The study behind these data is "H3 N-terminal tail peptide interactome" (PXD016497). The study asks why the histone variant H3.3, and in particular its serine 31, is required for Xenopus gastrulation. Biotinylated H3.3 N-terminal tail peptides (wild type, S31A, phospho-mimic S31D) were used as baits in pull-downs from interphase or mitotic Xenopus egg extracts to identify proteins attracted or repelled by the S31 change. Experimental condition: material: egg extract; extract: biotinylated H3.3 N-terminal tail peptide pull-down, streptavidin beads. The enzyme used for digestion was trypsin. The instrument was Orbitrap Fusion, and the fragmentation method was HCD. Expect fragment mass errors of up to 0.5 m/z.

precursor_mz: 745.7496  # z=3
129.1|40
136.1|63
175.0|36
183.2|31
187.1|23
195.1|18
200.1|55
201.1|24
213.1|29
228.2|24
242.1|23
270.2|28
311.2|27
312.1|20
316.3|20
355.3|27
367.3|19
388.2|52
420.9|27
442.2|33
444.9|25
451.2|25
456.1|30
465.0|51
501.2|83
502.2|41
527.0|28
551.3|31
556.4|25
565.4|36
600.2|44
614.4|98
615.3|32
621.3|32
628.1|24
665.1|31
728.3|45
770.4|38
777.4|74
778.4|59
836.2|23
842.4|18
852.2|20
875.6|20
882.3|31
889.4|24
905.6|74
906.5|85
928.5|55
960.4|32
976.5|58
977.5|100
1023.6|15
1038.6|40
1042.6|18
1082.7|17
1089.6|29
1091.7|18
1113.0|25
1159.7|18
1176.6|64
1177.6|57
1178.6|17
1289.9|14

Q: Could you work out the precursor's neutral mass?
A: First m/z − 1.00728, then × 3: 2234.227 Da.

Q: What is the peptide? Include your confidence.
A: QVTITGSTASISLAQYLINVR
Probability: 0.99
Other contenders: n/a

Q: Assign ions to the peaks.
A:
614.4 → y5
501.2 → y4
905.6 → y7
777.4 → y6
1176.6 → y10
136.1 → Y immonium
976.5 → y8
1177.6 → y10 M+1
200.1 → a2
388.2 → y3
600.2 → b6
175.0 → y1
442.2 → b4
615.3 → y5 M+1
621.3 → b13-H2O 2+
1089.6 → y9
311.2 → b3-H2O
228.2 → b2
842.4 → b9-NH3

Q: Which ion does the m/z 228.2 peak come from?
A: That's b2 at m/z 228.2, in other words the first 2 residues (QV), charge 1+.

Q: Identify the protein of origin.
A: K Homology domain-containing protein (pcbp3.L, A0A974DR24), residues 322 to 342 (other genes whose proteins hold it: 2).

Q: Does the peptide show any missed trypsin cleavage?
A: None were missed.